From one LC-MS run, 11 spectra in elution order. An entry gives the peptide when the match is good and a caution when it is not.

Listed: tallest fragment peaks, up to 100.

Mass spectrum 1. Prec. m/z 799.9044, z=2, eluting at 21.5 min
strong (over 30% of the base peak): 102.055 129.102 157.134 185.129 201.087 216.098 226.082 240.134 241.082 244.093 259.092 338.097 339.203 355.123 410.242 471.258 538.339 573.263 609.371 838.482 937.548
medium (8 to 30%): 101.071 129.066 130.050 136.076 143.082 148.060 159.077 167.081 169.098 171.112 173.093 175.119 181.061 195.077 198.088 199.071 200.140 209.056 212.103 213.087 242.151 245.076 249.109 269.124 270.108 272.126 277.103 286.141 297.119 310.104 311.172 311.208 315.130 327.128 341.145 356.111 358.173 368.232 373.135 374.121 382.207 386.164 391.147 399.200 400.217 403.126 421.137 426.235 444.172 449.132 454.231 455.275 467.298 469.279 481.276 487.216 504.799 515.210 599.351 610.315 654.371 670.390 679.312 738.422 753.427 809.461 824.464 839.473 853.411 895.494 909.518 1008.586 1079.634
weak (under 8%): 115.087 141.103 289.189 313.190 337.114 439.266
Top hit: LASQAKPAAVAAENEE, 0.99
Formula: C67H111N19O26
Backbone bonds with an ion: 11 of 15
Protein: Talin-1 (Tln1, P26039)
Residues whose order the peaks leave open: L1-A2, S3-Q4, P7-A9
Interpreted peaks: 259.092 y2-H2O+; 937.548 b10+; 240.134 int. PAA; 185.129 b2+; 339.203 int. PAAV; 157.134 a2+; 838.482 b9+; 102.055 Imm-E; 471.258 b5+; 410.242 int. PAAVA; 130.050 y1-H2O+; 1008.586 b11+; 358.173 int. ASQA; 148.060 y1+; 481.276 int. PAAVAA; 315.130 int. AEN; 101.071 Imm-Q; 382.207 b4-H2O+; 599.351 b6+; 373.135 y3-H2O+; 374.121 y3-NH3+; 391.147 y3+; 400.217 b4+; 272.126 int. AAE; 368.232 int. AKPA; 1079.634 b12+; 469.279 b10++; 504.799 b11++; 242.151 int. AAV; 297.119 int. AEN-H2O; 444.172 int. AENE; 454.231 b5-NH3+; 277.103 y2+; 313.190 int. AAVA

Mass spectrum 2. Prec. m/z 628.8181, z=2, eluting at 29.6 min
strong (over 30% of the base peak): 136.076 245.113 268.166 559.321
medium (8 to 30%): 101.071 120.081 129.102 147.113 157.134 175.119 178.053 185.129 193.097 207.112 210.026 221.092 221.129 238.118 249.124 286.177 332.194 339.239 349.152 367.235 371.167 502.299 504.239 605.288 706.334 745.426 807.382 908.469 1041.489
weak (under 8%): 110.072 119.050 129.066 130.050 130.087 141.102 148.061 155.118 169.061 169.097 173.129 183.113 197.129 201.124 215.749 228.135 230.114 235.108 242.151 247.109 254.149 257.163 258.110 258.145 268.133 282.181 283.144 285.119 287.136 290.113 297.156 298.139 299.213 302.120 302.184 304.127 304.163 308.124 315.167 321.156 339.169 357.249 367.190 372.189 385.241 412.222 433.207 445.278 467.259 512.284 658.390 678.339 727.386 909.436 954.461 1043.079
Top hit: YGQYSVGGIGQK, 0.99
Formula: C56H85N15O18
Backbone bonds with an ion: 9 of 11
Protein: Spliceosome associated factor 3, U4/U6 recycling protein (Sart3, Q9JLI8)
Residues whose order the peaks leave open: Y1-G2, G10-Q11
Interpreted peaks: 136.076 Imm-Y; 559.321 y6+; 193.097 a2+; 101.071 Imm-Q; 332.194 y3+; 745.426 y8+; 221.092 b2+; 129.102 y1-H2O+; 147.113 y1+; 349.152 b3+; 502.299 y5+; 130.087 y1-NH3+; 258.145 y2-NH3+; 315.167 y3-NH3+; 257.163 y2-H2O+; 658.390 y7+; 445.278 y4+; 228.135 int. GGI; 321.156 a3+

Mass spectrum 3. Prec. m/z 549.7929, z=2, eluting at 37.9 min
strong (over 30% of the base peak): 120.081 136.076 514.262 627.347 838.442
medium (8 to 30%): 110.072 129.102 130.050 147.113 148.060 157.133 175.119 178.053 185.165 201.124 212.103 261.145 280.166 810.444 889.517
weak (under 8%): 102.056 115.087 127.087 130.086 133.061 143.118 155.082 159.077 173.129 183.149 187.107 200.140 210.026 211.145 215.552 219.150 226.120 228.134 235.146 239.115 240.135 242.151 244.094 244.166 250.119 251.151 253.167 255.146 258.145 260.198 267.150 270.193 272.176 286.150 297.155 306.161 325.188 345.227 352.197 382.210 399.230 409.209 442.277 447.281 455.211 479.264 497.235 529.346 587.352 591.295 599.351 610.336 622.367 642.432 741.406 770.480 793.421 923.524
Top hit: IREDLPNLE, 0.99
Formula: C47H79N13O17
Backbone bonds with an ion: 5 of 8
Protein: Vacuolar protein sorting-associated protein 35 (Vps35, Q9EQH3)
Residues whose order the peaks leave open: I1-R2, E3-D4, P6-N7
Interpreted peaks: 514.262 b4+; 838.442 b7+; 627.347 b5+; 212.103 int. PN; 148.060 y1+; 810.444 a7+; 130.050 y1-H2O+; 261.145 y2+; 102.056 Imm-E; 253.167 b2-NH3+; 200.140 int. NL-CO; 599.351 a5+; 325.188 int. LPN; 497.235 b4-NH3+; 228.134 int. NL; 183.149 int. LP-CO; 211.145 int. LP; 455.211 y4-NH3+; 382.210 b3-NH3+; 270.193 b2+; 286.150 int. RE

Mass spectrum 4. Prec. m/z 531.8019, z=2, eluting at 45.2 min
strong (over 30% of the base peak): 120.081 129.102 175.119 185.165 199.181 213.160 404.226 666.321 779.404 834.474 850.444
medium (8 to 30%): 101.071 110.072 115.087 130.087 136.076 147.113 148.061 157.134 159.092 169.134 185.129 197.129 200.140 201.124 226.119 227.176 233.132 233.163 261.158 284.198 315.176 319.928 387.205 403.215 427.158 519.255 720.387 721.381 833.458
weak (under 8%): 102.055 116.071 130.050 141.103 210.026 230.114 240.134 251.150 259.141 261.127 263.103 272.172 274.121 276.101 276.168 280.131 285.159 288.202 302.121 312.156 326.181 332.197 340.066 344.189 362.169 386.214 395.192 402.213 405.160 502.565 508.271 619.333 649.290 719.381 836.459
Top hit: VIALFDQTR, 0.99
Formula: C48H79N13O14
Backbone bonds with an ion: 7 of 8
Protein: Nucleoporin NUP188 (Nup188, Q6ZQH8)
Residues whose order the peaks leave open: V1-I2
Interpreted peaks: 850.444 y7+; 185.165 a2+; 120.081 Imm-F; 666.321 y5+; 404.226 y3+; 175.119 y1+; 213.160 b2+; 779.404 y6+; 157.134 int. IA-CO; 519.255 y4+; 284.198 b3+; 185.129 int. IA; 387.205 y3-NH3+; 101.071 Imm-Q; 230.114 int. QT; 649.290 y5-NH3+; 263.103 int. FD; 259.141 y2-NH3+; 276.168 y2+; 332.197 int. ALF; 386.214 y3-H2O+

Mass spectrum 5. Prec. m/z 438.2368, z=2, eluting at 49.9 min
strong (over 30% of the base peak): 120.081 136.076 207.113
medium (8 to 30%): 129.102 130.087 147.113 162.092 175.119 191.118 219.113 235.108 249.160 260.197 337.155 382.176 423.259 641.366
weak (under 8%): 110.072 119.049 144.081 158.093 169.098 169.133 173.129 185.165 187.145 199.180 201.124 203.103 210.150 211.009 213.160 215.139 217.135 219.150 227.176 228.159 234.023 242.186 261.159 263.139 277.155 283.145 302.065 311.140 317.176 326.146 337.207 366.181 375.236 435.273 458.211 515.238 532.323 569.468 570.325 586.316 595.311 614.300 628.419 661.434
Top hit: SFAFYIK, 0.98
Formula: C45H62N8O10
Backbone bonds with an ion: 5 of 6
Protein: Leucine-rich PPR motif-containing protein, mitochondrial (Lrpprc, Q6PB66)
Residues whose order the peaks leave open: S1-F2
Interpreted peaks: 207.113 a2+; 136.076 Imm-Y; 120.081 Imm-F; 219.113 int. FA; 382.176 int. AFY; 147.113 y1+; 641.366 y5+; 260.197 y2+; 129.102 y1-H2O+; 191.118 int. FA-CO; 130.087 y1-NH3+; 423.259 y3+; 235.108 b2+; 283.145 int. FY-CO; 311.140 int. FY; 570.325 y4+; 277.155 y4-NH3++; 242.186 y2-H2O+; 366.181 int. FAF

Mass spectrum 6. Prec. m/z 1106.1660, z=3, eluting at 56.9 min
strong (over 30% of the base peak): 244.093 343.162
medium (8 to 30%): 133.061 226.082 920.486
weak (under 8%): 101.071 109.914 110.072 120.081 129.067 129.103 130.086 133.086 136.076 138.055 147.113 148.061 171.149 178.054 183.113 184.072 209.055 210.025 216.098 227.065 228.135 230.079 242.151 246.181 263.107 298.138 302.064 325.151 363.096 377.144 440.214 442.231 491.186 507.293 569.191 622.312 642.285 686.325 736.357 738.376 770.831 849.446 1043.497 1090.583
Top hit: DQVVSC[Carbamidomethyl]DFNSNSHSSTFDAGAGIALNDNFVK, 0.90
Formula: C140H210N40O52S
Backbone bonds with an ion: 10 of 30
Residues whose order the peaks leave open: D1-Q2, S5-A21, G22-I23, N26-D27, N28-F29
Interpreted peaks: 244.093 b2+; 343.162 b3+; 226.082 b2-H2O+; 920.486 y8+; 227.065 b2-NH3+; 507.293 y4+; 849.446 y7+; 736.357 y6+; 1090.583 y10+; 120.081 Imm-F; 363.096 int. SC[Carbamidomethyl]D; 110.072 Imm-H; 325.151 b3-H2O+; 147.113 y1+; 491.186 int. NDNF; 129.103 y1-H2O+; 129.067 int. AG; 101.071 Imm-Q; 228.135 int. QV; 216.098 a2+; 242.151 int. AGI; 442.231 b4+; 377.144 int. DFN; 230.079 int. ND; 246.181 y2+; 130.086 y1-NH3+

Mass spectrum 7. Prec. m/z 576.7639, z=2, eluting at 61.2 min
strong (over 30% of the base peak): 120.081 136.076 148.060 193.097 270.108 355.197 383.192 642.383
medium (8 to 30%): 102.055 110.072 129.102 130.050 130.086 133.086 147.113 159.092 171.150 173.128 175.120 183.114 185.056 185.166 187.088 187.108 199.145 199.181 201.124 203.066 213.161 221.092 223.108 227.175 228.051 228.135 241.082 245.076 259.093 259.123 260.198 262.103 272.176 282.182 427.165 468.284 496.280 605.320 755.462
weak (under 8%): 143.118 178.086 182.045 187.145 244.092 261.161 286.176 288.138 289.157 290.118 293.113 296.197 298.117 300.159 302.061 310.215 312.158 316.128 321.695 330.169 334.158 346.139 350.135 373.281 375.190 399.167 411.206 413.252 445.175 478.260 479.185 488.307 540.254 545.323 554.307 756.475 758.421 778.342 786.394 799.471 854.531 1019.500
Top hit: GYEEWLLNE, 0.75
Interpreted peaks: 136.076 Imm-Y; 193.097 a2+; 148.060 y1+; 262.103 y2+; 159.092 Imm-W; 221.092 b2+; 130.050 y1-H2O+; 245.076 y2-NH3+; 102.055 Imm-E; 244.092 y2-H2O+; 445.175 int. EEW; 350.135 b3+; 778.342 b6+; 413.252 int. WLL; 375.190 y3+

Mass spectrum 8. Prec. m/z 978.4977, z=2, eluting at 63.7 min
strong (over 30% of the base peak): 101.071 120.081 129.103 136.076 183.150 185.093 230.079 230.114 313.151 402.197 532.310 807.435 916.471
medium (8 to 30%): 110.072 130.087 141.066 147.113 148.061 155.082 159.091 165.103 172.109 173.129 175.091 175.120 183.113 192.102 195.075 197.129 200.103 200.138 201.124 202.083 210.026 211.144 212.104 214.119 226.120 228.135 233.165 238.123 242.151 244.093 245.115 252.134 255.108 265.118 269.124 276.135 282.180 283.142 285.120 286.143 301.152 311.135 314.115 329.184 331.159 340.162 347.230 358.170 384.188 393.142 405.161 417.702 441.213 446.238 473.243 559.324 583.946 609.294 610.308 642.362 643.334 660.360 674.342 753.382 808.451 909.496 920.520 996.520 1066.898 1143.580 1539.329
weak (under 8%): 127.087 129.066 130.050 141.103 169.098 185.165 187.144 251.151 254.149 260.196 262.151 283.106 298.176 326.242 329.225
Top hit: TTQAMAFDGIIFQGQSLK, 0.99
Formula: C87H138N22O27S
Backbone bonds with an ion: 9 of 17
Protein: Splicing factor U2AF 65 kDa subunit (U2af2, P26369)
Residues whose order the peaks leave open: T1-Q3, M5-I10, G14-Q15
Interpreted peaks: 120.081 Imm-F; 101.071 Imm-Q; 807.435 y7+; 185.093 b2-H2O+; 402.197 b4+; 532.310 y5+; 313.151 b3-H2O+; 129.103 y1-H2O+; 920.520 y8+; 384.188 b4-H2O+; 130.087 y1-NH3+; 147.113 y1+; 331.159 b3+; 283.142 int. TQA-H2O; 446.238 int. IFQG; 347.230 y3+; 643.334 y6-NH3+; 301.152 int. TQA; 642.362 y6-H2O+; 660.360 y6+; 329.184 int. QSL; 329.225 y3-H2O+; 260.196 y2+

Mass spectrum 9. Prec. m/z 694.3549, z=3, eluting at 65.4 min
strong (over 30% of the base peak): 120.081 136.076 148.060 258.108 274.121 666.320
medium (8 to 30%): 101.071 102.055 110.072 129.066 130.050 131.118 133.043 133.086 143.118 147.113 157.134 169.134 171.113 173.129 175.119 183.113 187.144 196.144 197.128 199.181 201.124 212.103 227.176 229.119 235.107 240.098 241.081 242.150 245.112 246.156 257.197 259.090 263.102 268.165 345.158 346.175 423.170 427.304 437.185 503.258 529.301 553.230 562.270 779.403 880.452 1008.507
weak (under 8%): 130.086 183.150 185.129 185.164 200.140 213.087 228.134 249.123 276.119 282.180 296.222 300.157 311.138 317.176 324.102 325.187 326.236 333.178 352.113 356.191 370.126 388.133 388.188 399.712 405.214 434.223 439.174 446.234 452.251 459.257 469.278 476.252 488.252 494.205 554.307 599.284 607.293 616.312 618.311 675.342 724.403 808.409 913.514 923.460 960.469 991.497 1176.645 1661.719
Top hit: LQNLM[Oxidation]LC[Carbamidomethyl]ALQTIYGAEAR, 0.99
Formula: C89H149N25O28S2
Backbone bonds with an ion: 13 of 17
Protein: Succinate dehydrogenase [ubiquinone] flavoprotein subunit, mitochondrial (Sdha, Q8K2B3)
Residues whose order the peaks leave open: L1-Q2, L6-A8, A15-E16
Interpreted peaks: 666.320 y6+; 136.076 Imm-Y; 258.108 int. GAE; 880.452 y8+; 503.258 y5+; 175.119 y1+; 242.150 b2+; 246.156 y2+; 779.403 y7+; 1008.507 y9+; 240.098 int. GAE-H2O; 102.055 Imm-E; 101.071 Imm-Q; 133.043 Imm-C(cam); 345.158 int. LC[Carbamidomethyl]A; 991.497 y9-NH3+; 405.214 int. IYGA; 616.312 b5+; 356.191 b3+; 488.252 int. NLM[Oxidation]L; 452.251 b4-NH3+; 469.278 b4+; 960.469 b8+; 599.284 b5-NH3+; 446.234 y4+

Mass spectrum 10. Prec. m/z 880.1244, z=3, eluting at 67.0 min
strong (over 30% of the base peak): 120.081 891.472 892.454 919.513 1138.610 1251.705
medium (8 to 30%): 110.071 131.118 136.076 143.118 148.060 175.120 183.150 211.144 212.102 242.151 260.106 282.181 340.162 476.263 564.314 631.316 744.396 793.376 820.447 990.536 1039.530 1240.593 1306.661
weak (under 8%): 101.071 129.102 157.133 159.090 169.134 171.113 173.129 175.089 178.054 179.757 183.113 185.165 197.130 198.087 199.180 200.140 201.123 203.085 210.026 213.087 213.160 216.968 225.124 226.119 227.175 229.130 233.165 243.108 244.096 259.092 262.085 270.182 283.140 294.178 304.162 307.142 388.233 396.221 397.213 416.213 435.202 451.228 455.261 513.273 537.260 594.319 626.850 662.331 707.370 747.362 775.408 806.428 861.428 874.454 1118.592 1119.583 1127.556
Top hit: VIGIHWGGVPNEFNGAVFINENVR, 0.90
Formula: C121H180N34O33
Backbone bonds with an ion: 11 of 23
Protein: Glutamyl endopeptidase (sspA, P0C1U8)
Residues whose order the peaks leave open: V1-I2, I4-G8, P10-N14, G15-A16, N20-E21, N22-V23
Interpreted peaks: 919.513 b9+; 891.472 y7+; 120.081 Imm-F; 990.536 y8+; 175.120 y1+; 820.447 b8+; 744.396 y6+; 110.071 Imm-H; 631.316 y5+; 874.454 b17++; 1118.592 y10+; 185.165 a2+; 213.160 b2+; 388.233 y3+; 243.108 int. NGA; 159.090 Imm-W; 270.182 b3+

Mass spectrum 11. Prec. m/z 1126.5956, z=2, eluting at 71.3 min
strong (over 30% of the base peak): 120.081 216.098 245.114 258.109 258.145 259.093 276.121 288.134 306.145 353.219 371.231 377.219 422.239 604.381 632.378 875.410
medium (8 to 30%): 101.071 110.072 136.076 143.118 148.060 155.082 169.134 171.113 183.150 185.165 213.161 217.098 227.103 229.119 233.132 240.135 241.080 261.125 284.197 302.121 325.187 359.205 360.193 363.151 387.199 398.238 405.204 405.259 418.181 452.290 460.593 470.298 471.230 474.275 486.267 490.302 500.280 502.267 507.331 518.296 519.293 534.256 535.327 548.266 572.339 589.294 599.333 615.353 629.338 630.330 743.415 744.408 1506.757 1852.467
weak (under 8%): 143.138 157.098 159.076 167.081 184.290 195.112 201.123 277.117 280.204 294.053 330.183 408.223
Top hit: FSAVLVEPPPLNLPSAGLSSQE, 0.90
Formula: C102H162N24O33
Backbone bonds with an ion: 6 of 21
Protein: Transcription intermediary factor 1-beta (Trim28, Q62318)
Residues whose order the peaks leave open: F1-A3, V4-L5, V6-L13, P14-S19
Interpreted peaks: 875.410 y9+; 632.378 int. PPPLNL; 288.134 b3-H2O+; 216.098 int. SAG; 258.109 y2-H2O+; 306.145 b3+; 258.145 int. SAV; 120.081 Imm-F; 422.239 int. PPLN; 276.121 y2+; 259.093 y2-NH3+; 371.231 int. SAVL; 325.187 int. PLN; 101.071 Imm-Q; 518.296 b5+; 217.098 b2-H2O+; 535.327 int. PPLNL; 284.197 int. AVL; 490.302 a5+; 500.280 b5-H2O+; 240.135 int. SAV-H2O; 519.293 int. PPPLN; 148.060 y1+; 387.199 b4-H2O+; 363.151 y3+

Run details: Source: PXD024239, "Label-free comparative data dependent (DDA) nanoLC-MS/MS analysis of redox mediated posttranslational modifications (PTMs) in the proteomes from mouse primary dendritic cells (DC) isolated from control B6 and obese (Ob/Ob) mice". Organism of origin: Mus musculus. Proteolysis: trypsin. Acquisition instrument: Q Exactive HF.